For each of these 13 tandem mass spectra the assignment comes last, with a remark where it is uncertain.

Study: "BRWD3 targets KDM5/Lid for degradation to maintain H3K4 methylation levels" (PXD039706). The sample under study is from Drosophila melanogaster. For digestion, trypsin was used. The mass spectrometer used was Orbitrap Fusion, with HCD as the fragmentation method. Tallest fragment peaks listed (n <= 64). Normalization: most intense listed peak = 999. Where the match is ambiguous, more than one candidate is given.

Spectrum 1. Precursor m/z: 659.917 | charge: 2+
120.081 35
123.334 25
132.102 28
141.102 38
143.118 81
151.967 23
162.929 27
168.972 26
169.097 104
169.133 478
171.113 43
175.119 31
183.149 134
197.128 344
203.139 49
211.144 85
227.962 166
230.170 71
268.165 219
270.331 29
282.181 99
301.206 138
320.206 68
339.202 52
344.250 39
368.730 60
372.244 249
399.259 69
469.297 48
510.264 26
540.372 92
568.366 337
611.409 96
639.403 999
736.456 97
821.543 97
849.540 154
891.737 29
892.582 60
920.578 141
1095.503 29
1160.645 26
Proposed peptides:
* [+229.1629]-AAPVAPIAPVAL - confident
Modifications: a TMT 6/10/11-plex tag on the N-terminus; Formula: C60[13C]4H108N13[15N]O15; Calculated mass: 1317.8223 Da; Bond coverage: 10 of 11; Order taken from the database: P9-V10
Fragment annotation: 639.403 is b5, 169.133 is internal PV-CO, 197.128 is internal PV, 568.366 is b4, 372.244 is b2, 268.165 is internal APV, 849.540 is b7, 920.578 is b8, 301.206 is b1, 183.149 is internal PI-CO, 169.097 is internal AP, 282.181 is internal API, 821.543 is a7, 736.456 is b6, 611.409 is a5, 540.372 is a4, 211.144 is internal PI, 143.118 is internal VA-CO, 230.170 is cleaved tag, 399.259 is y4, 892.582 is a8, 339.202 is internal APVA, 203.139 is y2, 469.297 is b3, 171.113 is internal VA, 344.250 is a2, 141.102 is internal AP-CO, 132.102 is y1

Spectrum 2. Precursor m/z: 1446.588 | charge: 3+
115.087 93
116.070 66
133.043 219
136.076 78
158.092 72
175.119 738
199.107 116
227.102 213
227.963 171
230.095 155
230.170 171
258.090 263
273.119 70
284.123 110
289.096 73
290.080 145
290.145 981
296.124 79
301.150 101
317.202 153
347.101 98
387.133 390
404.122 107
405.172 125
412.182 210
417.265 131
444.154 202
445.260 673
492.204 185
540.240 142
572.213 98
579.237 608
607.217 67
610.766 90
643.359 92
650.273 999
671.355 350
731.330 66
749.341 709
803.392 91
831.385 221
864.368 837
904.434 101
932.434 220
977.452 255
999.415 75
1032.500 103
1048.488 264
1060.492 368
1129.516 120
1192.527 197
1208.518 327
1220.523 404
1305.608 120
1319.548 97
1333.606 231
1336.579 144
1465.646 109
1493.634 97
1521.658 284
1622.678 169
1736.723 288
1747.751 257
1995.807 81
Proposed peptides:
* [+229.1629]-SQPEC[+57.0215]TQC[+57.0215]IC[+57.0215]ENPC[+57.0215]EGYSC[+57.0215]PEGQQC[+57.0215]AIDVASSDDR with an M+1 precursor - confident
Modifications: a TMT 6/10/11-plex tag on the N-terminus, carbamidomethylation on C5, carbamidomethylation on C8, carbamidomethylation on C10, carbamidomethylation on C14, carbamidomethylation on C19 and carbamidomethylation on C25; Formula: C167[13C]4H267N50[15N]O69S6; Calculated mass: 4335.7380 Da; Bond coverage: 25 of 34; Order taken from the database: P3-E4, P13-C19, P20-E21, G22-Q23
Fragment annotation: 650.273 is y6, 290.145 is y2, 864.368 is y8, 175.119 is y1, 749.341 is y7, 445.260 is b2, 579.237 is y5, 1220.523 is b8, 387.133 is internal PEC[+57.0215], 1060.492 is b7, 671.355 is b4, 1208.518 is y11, 1736.723 is b12, 1521.658 is y14, 1048.488 is y10, 258.090 is internal PC[+57.0215], 1747.751 is y16, 977.452 is y9, 1333.606 is b9, 831.385 is b5, 932.434 is b6, 133.043 is Imm-C(cam), 227.102 is internal PE, 412.182 is internal PEGQ, 444.154 is internal PC[+57.0215]EG, 1192.527 is a8, 492.204 is y4, 230.170 is cleaved tag, 1622.678 is b11, 230.095 is internal PC[+57.0215]-CO, 317.202 is b1, 290.080 is internal EC[+57.0215], 1336.579 is y12, 540.240 is internal PEGQQ, 417.265 is a2, 405.172 is y3, 1305.608 is a9, 199.107 is internal PE-CO, 284.123 is internal PEG, 1465.646 is a10, 404.122 is internal C[+57.0215]EN, 1032.500 is a7, 904.434 is a6, 347.101 is internal C[+57.0215]EG, 1493.634 is b10, 1319.548 is y12-NH3, 643.359 is a4, 803.392 is a5, 136.076 is Imm-Y, 289.096 is internal QC[+57.0215], 158.092 is y1-NH3, 273.119 is y2-NH3, 607.217 is internal PC[+57.0215]EGY, 731.330 is y7-H2O

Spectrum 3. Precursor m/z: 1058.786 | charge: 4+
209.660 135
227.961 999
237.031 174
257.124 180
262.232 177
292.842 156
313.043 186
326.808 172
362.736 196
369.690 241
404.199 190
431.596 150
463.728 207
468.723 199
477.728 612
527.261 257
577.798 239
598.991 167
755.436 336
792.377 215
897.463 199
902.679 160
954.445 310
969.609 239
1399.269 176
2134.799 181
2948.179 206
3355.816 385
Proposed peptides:
* [+229.1629]-HEQNSEVVSSTQQQQEQQTVQHQQSEPLVVSSVLR with an M+1 precursor - possible
Fragment annotation: 477.728 is b6^2, 954.445 is b6, 527.261 is b7^2, 369.690 is b4^2, 969.609 is y9, 468.723 is b6-H2O^2, 404.199 is b5-H2O^2

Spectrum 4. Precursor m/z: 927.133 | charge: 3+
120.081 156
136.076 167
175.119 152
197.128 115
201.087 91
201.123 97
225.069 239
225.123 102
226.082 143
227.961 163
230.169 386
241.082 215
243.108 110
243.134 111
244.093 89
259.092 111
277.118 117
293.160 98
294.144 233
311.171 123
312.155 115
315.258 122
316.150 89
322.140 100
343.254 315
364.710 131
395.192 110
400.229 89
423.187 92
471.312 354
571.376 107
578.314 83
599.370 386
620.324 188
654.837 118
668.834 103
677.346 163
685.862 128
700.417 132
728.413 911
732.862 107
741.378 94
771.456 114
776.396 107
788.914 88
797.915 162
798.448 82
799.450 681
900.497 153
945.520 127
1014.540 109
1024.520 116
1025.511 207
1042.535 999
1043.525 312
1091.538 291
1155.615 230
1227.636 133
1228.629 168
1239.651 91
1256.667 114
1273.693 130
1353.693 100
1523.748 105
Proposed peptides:
* [+229.1629]-LC[+57.0215]SWSLDMLSQPQDTLELQQR with an M+2 precursor - possible
Fragment annotation: 230.169 is cleaved tag, 343.254 is b1, 1091.538 is b7, 1228.629 is y10 iso1, 175.119 is y1, 1227.636 is y10, 315.258 is a1, 776.396 is b4

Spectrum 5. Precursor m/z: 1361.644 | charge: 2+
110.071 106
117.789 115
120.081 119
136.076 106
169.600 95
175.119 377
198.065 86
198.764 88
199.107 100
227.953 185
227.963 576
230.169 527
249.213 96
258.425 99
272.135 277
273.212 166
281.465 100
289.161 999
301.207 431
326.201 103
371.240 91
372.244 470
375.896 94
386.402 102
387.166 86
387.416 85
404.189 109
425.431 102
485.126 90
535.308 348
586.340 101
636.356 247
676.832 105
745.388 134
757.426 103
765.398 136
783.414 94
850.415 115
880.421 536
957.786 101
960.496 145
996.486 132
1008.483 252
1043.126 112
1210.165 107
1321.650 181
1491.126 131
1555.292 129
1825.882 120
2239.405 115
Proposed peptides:
* [+229.1629]-AAYTEDQLAEFQ[+0.9840]EAFNLFDNR - likely
* [+229.1629]-AAYTEDQLAEFQEAFNLFDNR with an M+1 precursor - unlikely
Fragment annotation for the leading candidate: 289.161 is y2, 880.421 is b6, 230.169 is cleaved tag, 372.244 is b2, 301.207 is b1, 175.119 is y1, 535.308 is b3, 272.135 is y2-NH3, 1008.483 is b7, 636.356 is b4, 1321.650 is b10, 273.212 is a1, 765.398 is b5, 996.486 is y8, 120.081 is Imm-F, 404.189 is y3, 136.076 is Imm-Y, 387.166 is y3-NH3

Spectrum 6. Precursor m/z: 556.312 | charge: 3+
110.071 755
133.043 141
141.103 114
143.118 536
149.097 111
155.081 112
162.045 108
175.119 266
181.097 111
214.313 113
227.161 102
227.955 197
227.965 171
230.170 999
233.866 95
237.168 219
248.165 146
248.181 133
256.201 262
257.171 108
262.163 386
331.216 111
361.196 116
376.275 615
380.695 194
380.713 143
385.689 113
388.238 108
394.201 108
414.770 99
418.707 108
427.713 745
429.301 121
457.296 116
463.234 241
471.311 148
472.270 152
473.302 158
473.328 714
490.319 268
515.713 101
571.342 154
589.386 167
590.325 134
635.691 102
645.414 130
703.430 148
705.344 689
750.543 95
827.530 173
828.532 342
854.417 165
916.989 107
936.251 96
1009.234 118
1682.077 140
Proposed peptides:
* [+229.1629]-VH[+57.0215]ESDAPTAPK[+229.1629] - possible
Fragment annotation: 230.170 is cleaved tag, 110.071 is Imm-H, 427.713 is b5^2, 473.328 is y2, 376.275 is y1, 262.163 is b2^2, 463.234 is b6^2, 237.168 is y2^2, 854.417 is b5, 645.414 is y4, 361.196 is b4-H2O^2, 418.707 is b5-H2O^2

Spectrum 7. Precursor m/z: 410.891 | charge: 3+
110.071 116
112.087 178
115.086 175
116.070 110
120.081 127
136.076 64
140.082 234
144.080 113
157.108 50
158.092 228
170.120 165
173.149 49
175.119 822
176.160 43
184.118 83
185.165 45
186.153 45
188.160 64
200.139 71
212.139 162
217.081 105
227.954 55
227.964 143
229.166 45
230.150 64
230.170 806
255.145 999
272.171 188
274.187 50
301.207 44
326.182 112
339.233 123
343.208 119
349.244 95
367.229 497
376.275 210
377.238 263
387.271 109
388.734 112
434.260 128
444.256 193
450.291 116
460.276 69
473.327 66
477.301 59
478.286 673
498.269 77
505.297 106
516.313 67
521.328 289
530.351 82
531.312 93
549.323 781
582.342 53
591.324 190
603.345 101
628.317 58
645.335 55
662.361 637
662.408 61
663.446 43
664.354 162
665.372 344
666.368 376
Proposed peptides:
* [+229.1629]-HMESELVR with an M+1 precursor - confident
Modifications: a TMT 6/10/11-plex tag on the N-terminus; Formula: C49[13C]4H89N14[15N]O16S; Calculated mass: 1228.6437 Da; Bond coverage: 7 of 7; Order taken from the database: none
Fragment annotation: 175.119 is y1, 230.170 is cleaved tag, 367.229 is b1, 158.092 is y1-NH3, 112.087 is Imm-R-NH3, 339.233 is a1, 110.071 is Imm-H, 387.271 is y3, 603.345 is y5, 184.118 is b1^2, 498.269 is b2, 516.313 is y4, 157.108 is y1-H2O, 274.187 is y2

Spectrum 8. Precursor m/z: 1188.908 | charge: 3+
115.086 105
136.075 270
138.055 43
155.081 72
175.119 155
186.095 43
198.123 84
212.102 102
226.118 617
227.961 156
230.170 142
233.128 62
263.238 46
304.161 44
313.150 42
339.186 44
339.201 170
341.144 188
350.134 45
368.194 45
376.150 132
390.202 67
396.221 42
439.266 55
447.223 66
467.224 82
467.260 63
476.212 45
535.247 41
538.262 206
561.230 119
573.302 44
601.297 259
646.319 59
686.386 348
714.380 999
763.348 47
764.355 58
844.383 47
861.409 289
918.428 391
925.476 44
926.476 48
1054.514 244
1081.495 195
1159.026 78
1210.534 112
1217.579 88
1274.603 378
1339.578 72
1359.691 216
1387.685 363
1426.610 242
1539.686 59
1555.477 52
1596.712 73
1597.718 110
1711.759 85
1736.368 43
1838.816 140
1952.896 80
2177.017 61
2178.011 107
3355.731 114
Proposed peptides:
* [+229.1629]-C[+57.0215]GPGLPGGEYGLPQIGANGLSEEYGPPEAYER with an M+1 precursor - confident
Modifications: a TMT 6/10/11-plex tag on the N-terminus and carbamidomethylation on C1; Formula: C154[13C]4H236N39[15N]O52S; Calculated mass: 3562.6878 Da; Bond coverage: 23 of 31; Order taken from the database: P3-G4, P6-G8, P13-I15, G16-N18, P27-E28
Fragment annotation: 714.380 is b5, 226.118 is internal PQ, 918.428 is y8, 1274.603 is b11, 1387.685 is b12, 686.386 is a5, 861.409 is y7, 136.075 is Imm-Y, 601.297 is b4, 1054.514 is b9, 1426.610 is y12, 1359.691 is a12, 538.262 is y4, 1081.495 is y9, 341.144 is internal PGGE, 339.201 is internal LPQ, 175.119 is y1, 230.170 is cleaved tag, 1838.816 is y17, 561.230 is internal PGGEYG, 1210.534 is y10, 1597.718 is y14 iso1, 2178.011 is y20 iso1, 212.102 is internal GPG, 1217.579 is b10, 198.123 is internal PQ-CO, 467.224 is y3, 1596.712 is y14, 155.081 is internal GP, 1339.578 is y11, 390.202 is b1, 447.223 is b2, 467.260 is internal PQIGA, 2177.017 is y20, 1539.686 is y13, 764.355 is y6, 926.476 is b8 iso1, 844.383 is y7-NH3, 350.134 is internal GEY, 304.161 is y2, 925.476 is b8, 573.302 is a4, 396.221 is internal GLPQ

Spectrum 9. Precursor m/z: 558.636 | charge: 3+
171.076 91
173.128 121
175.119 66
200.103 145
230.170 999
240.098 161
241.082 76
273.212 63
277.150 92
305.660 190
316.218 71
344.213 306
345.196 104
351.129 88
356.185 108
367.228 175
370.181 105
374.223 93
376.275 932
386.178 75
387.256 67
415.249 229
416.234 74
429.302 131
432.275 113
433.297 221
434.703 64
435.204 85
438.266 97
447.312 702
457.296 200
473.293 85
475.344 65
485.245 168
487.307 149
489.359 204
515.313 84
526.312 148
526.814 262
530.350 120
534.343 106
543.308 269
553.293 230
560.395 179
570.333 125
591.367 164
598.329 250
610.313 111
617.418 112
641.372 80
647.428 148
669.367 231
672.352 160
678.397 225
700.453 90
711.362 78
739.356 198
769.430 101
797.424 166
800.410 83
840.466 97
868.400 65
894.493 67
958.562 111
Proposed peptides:
* [+229.1629]-HADGEEGTSLAK[+229.1629] with an M+1 precursor - confident
Modifications: a TMT 6/10/11-plex tag on the N-terminus and a TMT 6/10/11-plex tag on K12; Formula: C65[13C]8H119N17[15N]2O25; Calculated mass: 1671.8834 Da; Bond coverage: 10 of 11; Order taken from the database: G7-T8
Fragment annotation: 230.170 is cleaved tag, 376.275 is y1, 447.312 is y2, 553.293 is b3, 739.356 is b5, 305.660 is b4^2, 560.395 is y3, 367.228 is b1, 647.428 is y4, 429.302 is y2-H2O, 610.313 is b4, 370.181 is b5^2, 438.266 is b2, 277.150 is b3^2, 435.204 is b6^2 iso1, 711.362 is a5, 868.400 is b6, 434.703 is b6^2

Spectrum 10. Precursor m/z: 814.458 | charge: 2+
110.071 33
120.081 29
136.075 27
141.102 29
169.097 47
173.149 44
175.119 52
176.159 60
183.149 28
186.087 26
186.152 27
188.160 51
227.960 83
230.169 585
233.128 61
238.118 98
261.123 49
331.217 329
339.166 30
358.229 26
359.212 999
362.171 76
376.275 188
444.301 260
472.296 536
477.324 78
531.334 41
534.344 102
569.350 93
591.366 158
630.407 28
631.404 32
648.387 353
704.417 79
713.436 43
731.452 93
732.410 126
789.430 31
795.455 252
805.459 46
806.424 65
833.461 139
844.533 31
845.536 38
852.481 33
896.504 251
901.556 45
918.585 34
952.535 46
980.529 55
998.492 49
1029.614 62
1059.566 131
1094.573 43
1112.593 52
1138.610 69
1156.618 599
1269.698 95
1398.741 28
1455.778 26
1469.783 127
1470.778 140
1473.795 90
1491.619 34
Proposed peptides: no reliable match

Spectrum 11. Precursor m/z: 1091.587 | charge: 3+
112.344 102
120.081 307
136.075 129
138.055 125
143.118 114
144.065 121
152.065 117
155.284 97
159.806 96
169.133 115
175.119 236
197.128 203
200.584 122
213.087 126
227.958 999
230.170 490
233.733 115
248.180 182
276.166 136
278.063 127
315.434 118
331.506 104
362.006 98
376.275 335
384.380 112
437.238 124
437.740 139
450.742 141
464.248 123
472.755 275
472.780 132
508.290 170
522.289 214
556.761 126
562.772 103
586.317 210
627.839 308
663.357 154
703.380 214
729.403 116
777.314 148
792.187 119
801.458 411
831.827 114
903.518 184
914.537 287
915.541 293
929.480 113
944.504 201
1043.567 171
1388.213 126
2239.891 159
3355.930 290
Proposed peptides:
* [+229.1629]-IYHETAVQTALTSEDLEQVLGGGLLQTR with an M+1 precursor - probable
Modifications: a TMT 6/10/11-plex tag on the N-terminus; Formula: C140[13C]4H236N37[15N]O48; Calculated mass: 3270.7299 Da; Bond coverage: 8 of 27; Order taken from the database: I1-T5, T9-V19, G21-Q26
Fragment annotation: 230.170 is cleaved tag, 801.458 is y8, 627.839 is b9-H2O^2, 915.541 is y9 iso1, 914.537 is y9, 472.755 is b6^2, 175.119 is y1, 522.289 is b7^2, 586.317 is b8^2, 944.504 is b6, 1043.567 is b7, 663.357 is b10-H2O^2, 437.740 is b5^2 iso1, 276.166 is y2, 136.075 is Imm-Y, 437.238 is b5^2

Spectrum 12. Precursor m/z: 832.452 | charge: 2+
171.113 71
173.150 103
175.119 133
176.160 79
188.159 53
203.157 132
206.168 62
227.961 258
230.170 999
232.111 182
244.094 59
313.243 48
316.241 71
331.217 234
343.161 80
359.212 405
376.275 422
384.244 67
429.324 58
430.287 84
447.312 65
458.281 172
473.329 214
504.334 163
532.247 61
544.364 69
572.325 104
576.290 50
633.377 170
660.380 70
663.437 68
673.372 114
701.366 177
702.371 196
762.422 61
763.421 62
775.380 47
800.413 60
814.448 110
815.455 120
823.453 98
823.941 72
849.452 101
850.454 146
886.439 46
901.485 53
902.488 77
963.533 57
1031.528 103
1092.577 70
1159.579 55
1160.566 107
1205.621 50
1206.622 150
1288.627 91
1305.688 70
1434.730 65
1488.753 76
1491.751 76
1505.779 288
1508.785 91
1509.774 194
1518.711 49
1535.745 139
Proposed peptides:
* [+229.1629]-EVNELSEEQK[+229.1629] with an M+1 precursor - confident
Modifications: a TMT 6/10/11-plex tag on the N-terminus and a TMT 6/10/11-plex tag on K10; Formula: C65[13C]8H121N15[15N]2O26; Calculated mass: 1661.8878 Da; Bond coverage: 9 of 9; Order taken from the database: none
Fragment annotation: 230.170 is cleaved tag, 376.275 is y1, 359.212 is b1, 331.217 is a1, 702.371 is b4 iso1, 701.366 is b4, 458.281 is b2, 633.377 is y3, 504.334 is y2, 1206.622 is y8 iso1, 850.454 is y5 iso1, 815.455 is b5 iso1, 673.372 is a4, 814.448 is b5, 572.325 is b3, 849.452 is y5, 430.287 is a2, 343.161 is internal VNE, 902.488 is b6 iso1, 763.421 is y4 iso1, 762.422 is y4, 1159.579 is b8, 901.485 is b6, 1205.621 is y8

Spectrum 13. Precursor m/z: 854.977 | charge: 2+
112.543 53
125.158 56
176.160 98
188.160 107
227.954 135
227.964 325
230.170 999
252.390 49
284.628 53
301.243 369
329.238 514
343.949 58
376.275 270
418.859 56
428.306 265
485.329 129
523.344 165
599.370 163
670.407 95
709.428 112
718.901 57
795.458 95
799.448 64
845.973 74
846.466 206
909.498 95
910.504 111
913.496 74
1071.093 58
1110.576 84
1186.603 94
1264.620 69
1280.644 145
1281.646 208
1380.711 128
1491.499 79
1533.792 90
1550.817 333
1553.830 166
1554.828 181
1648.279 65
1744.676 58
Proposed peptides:
* [+229.1629]-VVGNAENSGQFK[+229.1629] with an M+1 precursor - confident
Modifications: a TMT 6/10/11-plex tag on the N-terminus and a TMT 6/10/11-plex tag on K12; Formula: C69[13C]8H124N18[15N]2O23; Calculated mass: 1706.9357 Da; Bond coverage: 9 of 11; Order taken from the database: S8-Q10
Fragment annotation: 230.170 is cleaved tag, 329.238 is b1, 301.243 is a1, 376.275 is y1, 428.306 is b2, 1281.646 is y10 iso1, 523.344 is y2, 599.370 is b4, 1280.644 is y10, 485.329 is b3, 910.504 is y6 iso1, 670.407 is b5, 795.458 is y5, 909.498 is y6, 913.496 is b7, 799.448 is b6